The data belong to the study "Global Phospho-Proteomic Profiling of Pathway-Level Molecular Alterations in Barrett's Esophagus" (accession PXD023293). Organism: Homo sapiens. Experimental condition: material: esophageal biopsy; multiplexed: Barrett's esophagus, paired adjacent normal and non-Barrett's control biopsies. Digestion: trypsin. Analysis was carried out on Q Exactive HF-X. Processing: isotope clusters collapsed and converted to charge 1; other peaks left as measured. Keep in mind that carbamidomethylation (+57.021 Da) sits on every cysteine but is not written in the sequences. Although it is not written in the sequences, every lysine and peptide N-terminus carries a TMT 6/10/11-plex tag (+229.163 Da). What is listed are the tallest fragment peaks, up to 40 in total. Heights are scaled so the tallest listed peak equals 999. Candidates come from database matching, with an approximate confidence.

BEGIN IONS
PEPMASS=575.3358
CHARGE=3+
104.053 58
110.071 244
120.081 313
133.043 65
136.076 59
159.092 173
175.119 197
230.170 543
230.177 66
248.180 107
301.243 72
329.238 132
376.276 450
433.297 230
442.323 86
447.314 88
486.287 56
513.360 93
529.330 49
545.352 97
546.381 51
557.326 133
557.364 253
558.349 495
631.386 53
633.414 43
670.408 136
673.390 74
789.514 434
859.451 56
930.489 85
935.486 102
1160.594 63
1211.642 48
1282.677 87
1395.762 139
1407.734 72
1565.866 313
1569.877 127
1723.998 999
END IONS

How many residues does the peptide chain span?
Length: 11 residues.

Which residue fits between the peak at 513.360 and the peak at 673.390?
Observed difference: 160.030. Matching residue: cysteine (C) with carbamidomethylation. Residue mass: 160.031.

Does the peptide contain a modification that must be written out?
No, nothing to report.

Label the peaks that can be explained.
| m/z | ion |
|---|---|
| 175.119 | y1 |
| 789.514 | y5 |
| 1211.642 | y8 |
| 1282.677 | y9 |
| 1395.762 | y10 |
| 329.238 | b1 |
| 442.323 | b2 |
| 513.360 | b3 |
| 673.390 | b4 |
| 935.486 | b6 |
| 301.243 | a1 |
| 1723.998 | precursor |
| 120.081 | imm. F |
| 133.043 | imm. C(cam) |
| 230.170 | intact tag |

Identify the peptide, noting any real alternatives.
VIACFDSLKGR
Confidence: 99%

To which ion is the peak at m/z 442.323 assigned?
The peak at m/z 442.323 is assigned to b2, which represents the first 2 residues (VI), charge 1+.